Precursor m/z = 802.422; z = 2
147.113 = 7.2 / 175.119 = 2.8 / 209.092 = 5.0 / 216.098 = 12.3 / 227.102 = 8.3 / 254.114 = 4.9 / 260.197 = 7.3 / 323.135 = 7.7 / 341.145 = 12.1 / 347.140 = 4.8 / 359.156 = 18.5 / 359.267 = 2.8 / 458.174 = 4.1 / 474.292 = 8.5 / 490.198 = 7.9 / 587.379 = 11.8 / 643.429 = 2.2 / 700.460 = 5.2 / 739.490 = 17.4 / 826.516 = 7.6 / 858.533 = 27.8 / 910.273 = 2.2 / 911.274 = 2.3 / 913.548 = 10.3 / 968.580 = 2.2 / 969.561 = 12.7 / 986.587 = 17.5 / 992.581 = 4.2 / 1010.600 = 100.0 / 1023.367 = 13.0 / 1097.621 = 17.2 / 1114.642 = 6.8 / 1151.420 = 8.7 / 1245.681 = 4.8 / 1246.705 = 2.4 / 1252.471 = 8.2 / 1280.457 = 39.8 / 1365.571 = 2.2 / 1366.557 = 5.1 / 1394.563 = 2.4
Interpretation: (+42.01)-TTNMQQGTILDVLK (prob. 99%)
Molecular formula: C68H118N18O24S; Monoisotopic mass: 1602.8287 Da; Explained intensity: 41%; Observed mass: 1602.829 Da; Residues whose order the peaks leave open: T1-N3, G7-T8
What each peak is: y1 at 147.113, b2-H2O at 227.102, y2 at 260.197, b3-H2O at 341.145, TNM internal at 347.140, b3 at 359.156, y3 at 359.267, y4 at 474.292, b4 at 490.198, y5 at 587.379, y6 at 700.460, y8 at 858.533, y9-H2O at 968.580, y9-NH3 at 969.561, y9 at 986.587, y10-NH3 at 1097.621, y10 at 1114.642, y11 at 1245.681

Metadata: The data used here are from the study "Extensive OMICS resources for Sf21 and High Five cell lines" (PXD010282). The study's record names Spodoptera frugiperda and Trichoplusia ni. Recorded for this sample: strain: High Five; material: cells; extract: tryptic peptides, high pH reversed-phase prefractionated; method: MaxQuant Andromeda peak list, HCD FTMS. Cleavage enzyme: trypsin. These are deconvoluted peaks, so an ion of higher charge, the precursor included, can appear at its 1+ m/z.